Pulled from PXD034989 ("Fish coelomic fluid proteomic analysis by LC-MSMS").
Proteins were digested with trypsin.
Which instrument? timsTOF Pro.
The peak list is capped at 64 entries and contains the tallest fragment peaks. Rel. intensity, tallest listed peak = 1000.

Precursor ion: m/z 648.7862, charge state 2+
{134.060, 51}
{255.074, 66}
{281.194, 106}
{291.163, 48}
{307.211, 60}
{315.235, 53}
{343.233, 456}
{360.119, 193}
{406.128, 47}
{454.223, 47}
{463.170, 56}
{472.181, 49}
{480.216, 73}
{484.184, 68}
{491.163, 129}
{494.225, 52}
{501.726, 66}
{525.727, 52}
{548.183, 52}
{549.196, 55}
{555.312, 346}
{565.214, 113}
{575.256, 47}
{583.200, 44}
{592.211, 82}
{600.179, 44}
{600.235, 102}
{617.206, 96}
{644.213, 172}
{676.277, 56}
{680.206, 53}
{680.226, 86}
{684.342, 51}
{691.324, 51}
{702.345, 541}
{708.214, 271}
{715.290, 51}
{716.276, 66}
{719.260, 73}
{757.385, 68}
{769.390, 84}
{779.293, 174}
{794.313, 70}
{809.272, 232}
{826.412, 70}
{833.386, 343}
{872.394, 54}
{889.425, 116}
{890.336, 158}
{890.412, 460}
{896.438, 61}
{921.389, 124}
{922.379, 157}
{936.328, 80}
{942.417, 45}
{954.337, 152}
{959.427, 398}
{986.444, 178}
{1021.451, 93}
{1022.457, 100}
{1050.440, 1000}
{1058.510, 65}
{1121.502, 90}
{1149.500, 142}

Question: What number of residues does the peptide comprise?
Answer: Residue count: 11.

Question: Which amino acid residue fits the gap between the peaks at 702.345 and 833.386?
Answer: The match is methionine (M): gap 131.041, residue mass 131.040.

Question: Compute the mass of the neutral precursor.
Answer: Neutral mass: 1295.558 Da; formula: (m/z − 1.00728) × 2.

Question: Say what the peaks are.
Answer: 315.235 a3; 343.233 b3; 360.119 internal PDM(ox); 491.163 internal PDM(ox)M; 525.727 b9²⁺; 548.183 internal PDM(ox)MG; 555.312 b5; 575.256 b10²⁺; 684.342 b6-H2O; 702.345 b6; 708.214 internal PDM(ox)MGC(cam); 769.390 b7-CH4SO; 826.412 b8-CH4SO; 833.386 b7; 872.394 b8-H2O; 890.336 y8-CH4SO; 890.412 b8; 936.328 y8-H2O; 954.337 y8; 986.444 b9-CH4SO; 1050.440 b9; 1149.500 b10

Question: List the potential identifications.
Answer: KITPDM(ox)MGC(cam)VE
Confidence: firm
Other candidates: none in contention

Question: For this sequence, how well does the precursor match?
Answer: Error +1.4 ppm vs. calculated m/z 648.7853.

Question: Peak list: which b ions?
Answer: b3, b5, b6, b7, b8, b9 and b10.